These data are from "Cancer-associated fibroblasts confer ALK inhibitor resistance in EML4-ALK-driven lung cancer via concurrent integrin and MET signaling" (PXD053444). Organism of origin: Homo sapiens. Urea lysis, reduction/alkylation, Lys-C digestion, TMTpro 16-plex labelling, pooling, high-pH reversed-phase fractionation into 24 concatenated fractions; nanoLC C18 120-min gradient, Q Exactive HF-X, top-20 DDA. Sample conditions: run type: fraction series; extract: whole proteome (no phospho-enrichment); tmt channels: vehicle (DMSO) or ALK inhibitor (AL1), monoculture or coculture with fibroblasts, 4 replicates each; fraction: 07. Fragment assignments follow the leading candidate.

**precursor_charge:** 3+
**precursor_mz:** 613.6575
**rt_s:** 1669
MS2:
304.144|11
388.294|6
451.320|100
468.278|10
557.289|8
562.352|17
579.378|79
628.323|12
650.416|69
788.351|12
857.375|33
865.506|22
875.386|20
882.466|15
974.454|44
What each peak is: 304.144 (b2); 451.320 (y1); 557.289 (b5); 562.352 (y2-NH3); 579.378 (y2); 628.323 (b6); 650.416 (y3); 788.351 (b7); 857.375 (b8-H2O); 865.506 (y5); 875.386 (b8); 974.454 (b9)
Rank 1: M(ox)RPGVAC(cam)SVSQAQK(tmtpro)
Posterior probability: 85%
Alternatives: MRP(ox)GVAC(cam)SVSQAQK(tmtpro) (10%)
Modifications: oxidation on M1, carbamidomethylation on C7 and a TMTpro tag on K14
Formula: C69[13C]7H132N22[15N]2O24S2
Share of listed intensity explained: 93%
Cleavages seen: 9 of 13
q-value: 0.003
From protein: Large ribosomal subunit protein uL6 (RPL9, P32969)
Taxon: Homo sapiens
Observed mass: 1837.951 Da